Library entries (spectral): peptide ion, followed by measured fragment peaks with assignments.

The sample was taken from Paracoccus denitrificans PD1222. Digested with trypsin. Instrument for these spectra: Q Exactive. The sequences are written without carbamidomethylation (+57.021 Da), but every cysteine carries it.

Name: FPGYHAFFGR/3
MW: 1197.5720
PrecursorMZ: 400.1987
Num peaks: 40
86.097 133
103.055 39
110.072 201 imm(H)
112.087 25 imm(R-NH3)
120.081 999 imm(F)
136.076 87 imm(Y)
155.081 96 int(PG)
158.092 27 y1-NH3
169.134 46
175.119 102 y1
191.118 14
193.098 16
197.129 69
207.113 123
209.103 26 int(HA)
214.108 49
217.082 30
217.134 28 a2
228.106 54
232.140 31 y2
268.165 42
288.118 14
288.203 16
301.129 63 int(YH)
318.145 16 int(PGY)
340.141 31
351.174 29 y9^3
358.151 46 int(GYH)
362.183 14 y3-NH3
367.691 140 y6^2
379.208 90 y3
427.208 42
455.203 41 int(PGYH)
477.732 62 y8^2
526.276 184 y4
526.759 59
564.350 48
597.315 203 y5
734.373 67 y6
954.459 34 y8
Confidence: secure, 99%

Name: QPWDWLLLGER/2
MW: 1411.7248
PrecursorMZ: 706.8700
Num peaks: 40
120.082 73
129.103 34
130.065 135
136.076 123
143.118 74 int(LG-CO)
155.082 40
158.093 39 y1-NH3
159.078 48
159.092 602 imm(W)
171.112 30 int(LG)
175.119 345 y1
180.114 180
181.097 159
208.108 999 b2-H2O
209.092 219 b2-NH3
227.197 34
285.088 98
302.114 290 int(WD)
344.156 84 y3-NH3
361.183 459 y3
395.172 217 b3-NH3
464.193 75
474.268 420 y4
488.194 38 int(WDW)
509.214 134 b4-H2O
510.200 510 b4-NH3
587.352 663 y5
668.282 106
696.281 258 b5-NH3
697.865 844 precursor-H2O^2
698.256 28
699.416 34
700.437 609 y6
763.361 31
809.363 81 b6-NH3
886.516 482 y7
966.570 33
1001.538 278 y8
1034.533 28
1187.622 445 y9
Confidence: secure, 99%